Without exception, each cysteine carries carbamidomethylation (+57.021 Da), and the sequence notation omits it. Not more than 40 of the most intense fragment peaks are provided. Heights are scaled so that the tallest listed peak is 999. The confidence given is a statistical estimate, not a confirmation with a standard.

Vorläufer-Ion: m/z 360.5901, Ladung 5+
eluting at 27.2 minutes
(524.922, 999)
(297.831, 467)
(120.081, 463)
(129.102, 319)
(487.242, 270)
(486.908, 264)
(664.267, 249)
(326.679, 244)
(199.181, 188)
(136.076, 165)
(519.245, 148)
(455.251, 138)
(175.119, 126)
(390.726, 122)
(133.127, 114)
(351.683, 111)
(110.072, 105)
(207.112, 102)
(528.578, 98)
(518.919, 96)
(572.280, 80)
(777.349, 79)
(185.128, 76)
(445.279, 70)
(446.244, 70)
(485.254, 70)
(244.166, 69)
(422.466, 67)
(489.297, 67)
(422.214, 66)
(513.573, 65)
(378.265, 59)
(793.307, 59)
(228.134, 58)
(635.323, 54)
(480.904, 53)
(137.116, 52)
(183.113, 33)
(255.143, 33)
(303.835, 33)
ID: IINYRDDEKSFSRR
Assignment confidence: fairly high
Not ruled out: none
Chemical formula: C77H123N25O25; Error: +1.1 ppm; Backbone bonds with an ion: 6 of 13; Species: Homo sapiens; Precursor neutral mass: 1797.914 Da; Order not shown by the fragments: Y4-D7, S10-R13
Annotated peaks: 524.92 (y12^3+), 120.08 (imm(F)), 487.24 (y11^3+ 13C), 486.91 (y11^3+), 326.68 (y5^2+), 199.18 (a2), 136.08 (imm(Y)), 455.25 (y7^2+), 175.12 (y1), 390.73 (y6^2+), 446.24 (y7-18^2+), 228.13 (int(IN)), 635.32 (y5-17), 303.84 (y7^3+)

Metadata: Source species: Homo sapiens. Sample details: extract: whole proteome; method: triplex SILAC (light/medium/heavy), basic reversed-phase fractionation, Q Exactive; silac mix: light lenalidomide 1 uM, medium lenalidomide 10 uM, heavy DMSO; fraction: 04. Proteolysis: trypsin. Precursors were fragmented using HCD.